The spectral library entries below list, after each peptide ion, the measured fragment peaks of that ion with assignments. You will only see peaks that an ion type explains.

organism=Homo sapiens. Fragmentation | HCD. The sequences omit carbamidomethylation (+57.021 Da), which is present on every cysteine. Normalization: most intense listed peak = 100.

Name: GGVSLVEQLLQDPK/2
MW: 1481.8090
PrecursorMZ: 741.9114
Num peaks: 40
129.102 21 y1-H2O
147.112 16 y1
169.097 8 internal VS-H2O
173.128 15 internal SL-CO
183.113 7 internal SL-H2O
185.165 4 internal LV-CO
186.123 4 a3
187.107 8 internal VS
201.122 21 internal SL
213.159 4 internal LV
214.118 19 b3
226.155 13 y2-H2O
229.117 6 internal VE
242.150 12 internal QL
244.165 100 y2
282.181 17 internal VSL-H2O
283.138 21 b4-H2O
300.192 8 internal VSL
301.150 24 b4
353.182 4 internal EQL-H2O
357.176 12 internal VEQ
359.191 23 y3
371.192 4 internal EQL
386.238 16 a5
396.222 36 b5-H2O
414.231 27 b5
469.238 8 y4-H2O
485.307 8 a6
487.248 18 y4
495.289 8 b6-H2O
513.302 10 b6
600.334 26 y5
713.417 18 y6
824.446 13 y7-NH3
841.470 21 y7
952.507 7 y8-H2O
970.518 66 y8
1069.584 46 y9
1182.665 10 y10
1269.694 12 y11
Est. probability: 99%

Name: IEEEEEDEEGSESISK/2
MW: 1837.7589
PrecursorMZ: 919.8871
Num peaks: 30
129.102 4 y1-H2O
147.113 9 y1
215.139 78 a2
216.136 7 y2-H2O
231.097 9 internal EE-CO
234.144 55 y2
241.082 38 internal EE-H2O
243.134 100 b2
245.078 9 internal ED
259.092 59 internal EE
347.229 8 y3
356.110 7 internal EED-H2O
370.124 33 internal EEE-H2O
372.176 34 b3
374.120 8 internal EED
388.134 23 internal EEE
434.261 39 y4
501.217 10 b4
563.306 12 y5
630.262 9 b5
650.338 11 y6
707.356 79 y7
818.393 14 y8-H2O
836.399 48 y8
965.443 30 y9
1080.464 54 y10
1209.508 49 y11
1338.553 37 y12
1467.598 34 y13
1596.649 31 y14
Est. probability: 99%